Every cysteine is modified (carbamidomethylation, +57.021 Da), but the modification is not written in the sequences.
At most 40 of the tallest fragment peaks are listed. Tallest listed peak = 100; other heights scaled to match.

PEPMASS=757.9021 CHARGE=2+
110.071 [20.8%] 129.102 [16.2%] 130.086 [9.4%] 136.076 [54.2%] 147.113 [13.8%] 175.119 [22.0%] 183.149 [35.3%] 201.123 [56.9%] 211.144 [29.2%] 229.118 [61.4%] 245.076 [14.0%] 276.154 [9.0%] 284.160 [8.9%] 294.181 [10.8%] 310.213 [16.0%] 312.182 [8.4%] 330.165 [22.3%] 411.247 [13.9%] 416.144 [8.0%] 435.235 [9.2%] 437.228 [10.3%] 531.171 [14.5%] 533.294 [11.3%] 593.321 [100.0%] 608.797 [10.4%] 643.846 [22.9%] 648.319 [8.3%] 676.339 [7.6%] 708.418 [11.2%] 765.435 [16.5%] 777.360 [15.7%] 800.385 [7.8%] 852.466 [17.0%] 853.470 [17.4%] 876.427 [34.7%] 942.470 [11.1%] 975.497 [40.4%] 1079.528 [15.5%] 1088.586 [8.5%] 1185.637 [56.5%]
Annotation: 593.32: y10^2+; 229.12: b2; 201.12: a2; 1185.64: y10; 975.50: y8; 183.15: internal PI-28; 876.43: y7; 211.14: internal PI; 643.85: y11^2+; 330.17: b3; 129.10: y1-18; 310.21: internal PIV; 777.36: y6; 245.08: internal ED; 147.11: y1; 533.29: y4; 130.09: y1-17; 276.15: y2; 1088.59: y9; 648.32: y5; 676.34: b12-17^2+
Proposed sequence: DLTPIVVEDKEEK
Probability correct: 0.99
PTMs: none | Theoretical neutral mass: 1513.7876 Da | Precursor error: +1.4 ppm | Organism: Homo sapiens

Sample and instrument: Source organism: Homo sapiens. Sample conditions: material: peripheral blood mononuclear cell nuclear extract; treatment: none (nuclear proteome); extract: nuclear extract, FASP digest; method: label-free, SAX fractionation; fraction: SAX pH 6. Fragmentation type: HCD.